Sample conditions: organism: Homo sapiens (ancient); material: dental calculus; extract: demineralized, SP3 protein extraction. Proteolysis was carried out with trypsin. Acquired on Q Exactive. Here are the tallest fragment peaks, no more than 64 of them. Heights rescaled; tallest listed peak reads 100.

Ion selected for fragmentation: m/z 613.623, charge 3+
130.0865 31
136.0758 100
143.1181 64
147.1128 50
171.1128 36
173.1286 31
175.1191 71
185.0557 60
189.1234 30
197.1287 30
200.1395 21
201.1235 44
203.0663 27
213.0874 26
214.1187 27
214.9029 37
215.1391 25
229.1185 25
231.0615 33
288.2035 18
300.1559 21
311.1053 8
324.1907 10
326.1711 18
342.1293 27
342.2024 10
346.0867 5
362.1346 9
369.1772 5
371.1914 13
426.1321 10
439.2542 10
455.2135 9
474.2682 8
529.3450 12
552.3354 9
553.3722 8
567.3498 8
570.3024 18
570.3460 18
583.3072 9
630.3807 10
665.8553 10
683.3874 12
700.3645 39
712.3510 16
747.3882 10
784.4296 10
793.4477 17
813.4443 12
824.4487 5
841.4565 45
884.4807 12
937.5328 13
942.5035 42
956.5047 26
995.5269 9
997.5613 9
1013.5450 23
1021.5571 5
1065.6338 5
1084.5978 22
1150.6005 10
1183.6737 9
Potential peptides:
1. DN[+0.9840]DYM[+15.9949]VKYYEQLIK: 0.98
Monoisotopic mass: 1837.8444 Da; Cleavages seen: 9 of 13; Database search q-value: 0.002; Residues whose order the peaks leave open: D1-N2, E10-I13
Explained peaks: y1-NH3 = 130.0865, immonium Y = 136.0758, y1 = 147.1128, a2 = 203.0663, b2 = 231.0615, b3 = 346.0867, int EQL = 371.1914, int DYM[+15.9949] = 426.1321, y5 = 630.3807, y10^2 = 665.8553, y11^2 = 747.3882, y6 = 793.4477, y7 = 956.5047, y8 = 1084.5978, y9 = 1183.6737